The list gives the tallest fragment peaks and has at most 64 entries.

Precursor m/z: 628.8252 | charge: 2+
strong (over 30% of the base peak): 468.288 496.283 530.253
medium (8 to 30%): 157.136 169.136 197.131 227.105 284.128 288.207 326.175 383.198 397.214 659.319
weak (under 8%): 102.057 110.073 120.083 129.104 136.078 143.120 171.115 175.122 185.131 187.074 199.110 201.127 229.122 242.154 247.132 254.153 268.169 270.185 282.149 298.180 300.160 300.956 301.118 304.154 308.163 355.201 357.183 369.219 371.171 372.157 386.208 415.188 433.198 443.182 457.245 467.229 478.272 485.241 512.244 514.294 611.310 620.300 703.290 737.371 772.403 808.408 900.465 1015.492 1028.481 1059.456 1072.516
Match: AIGDGALPSNEGR (likely, 80%)
Assigned peaks: 175.122 (y1), 659.319 (y6), 772.403 (y7), 900.465 (y9), 1015.492 (y10), 1072.516 (y11), 185.131 (b2), 242.154 (b3), 357.183 (b4), 485.241 (b6), 467.229 (b6-H2O), 157.136 (a2), 457.245 (a6), 102.057 (immonium E)

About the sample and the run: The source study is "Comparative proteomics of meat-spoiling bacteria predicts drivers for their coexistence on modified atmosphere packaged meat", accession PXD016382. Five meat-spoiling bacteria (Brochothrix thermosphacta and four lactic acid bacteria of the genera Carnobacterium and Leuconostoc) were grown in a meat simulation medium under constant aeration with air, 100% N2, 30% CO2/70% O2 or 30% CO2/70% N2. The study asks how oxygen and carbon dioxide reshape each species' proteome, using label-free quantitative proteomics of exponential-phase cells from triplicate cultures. Conditions of this sample: material: bacterial cells; medium: meat simulation medium; time: exponential growth phase. The sample was digested using trypsin. Instrument = Q Exactive HF-X; fragmentation = HCD.